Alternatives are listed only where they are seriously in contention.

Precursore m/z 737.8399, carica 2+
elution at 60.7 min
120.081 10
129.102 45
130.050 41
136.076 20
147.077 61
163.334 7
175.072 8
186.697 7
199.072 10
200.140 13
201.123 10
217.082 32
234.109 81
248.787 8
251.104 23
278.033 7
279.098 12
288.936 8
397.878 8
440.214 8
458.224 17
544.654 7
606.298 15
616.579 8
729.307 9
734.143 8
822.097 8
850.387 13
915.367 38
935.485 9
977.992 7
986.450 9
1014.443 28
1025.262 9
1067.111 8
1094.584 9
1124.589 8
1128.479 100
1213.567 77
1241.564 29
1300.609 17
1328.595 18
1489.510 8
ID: DYMYRGEVNISQ
Match confidence: probable
Chemical formula: C63H95N17O22S
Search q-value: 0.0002
Protein: Longitudinals lacking protein-like isoform X1 (LOC113498135, A0A7E5VZW9)
Precursor neutral mass: 1473.665 Da
Residues whose order the peaks leave open: D1-Y2, M3-R5, G6-E7
Interpreted peaks:
y1-NH3 130.050
imm. Y 136.076
y1 147.077
internal IS 201.123
y2-NH3 217.082
y2 234.109
a2 251.104
b2 279.098
b5 729.307
b7 915.367
b8 1014.443
b9 1128.479
a10 1213.567
b10 1241.564
a11 1300.609
b11 1328.595

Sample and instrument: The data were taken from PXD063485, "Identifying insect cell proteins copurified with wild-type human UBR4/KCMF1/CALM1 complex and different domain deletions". Taxon: Trichoplusia ni. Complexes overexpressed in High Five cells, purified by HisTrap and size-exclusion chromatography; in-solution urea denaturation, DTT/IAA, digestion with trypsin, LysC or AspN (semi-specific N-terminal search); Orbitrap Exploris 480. Cleaved with Asp-N. Mass spectrometer: Orbitrap Exploris 480. Fragmentation method: HCD.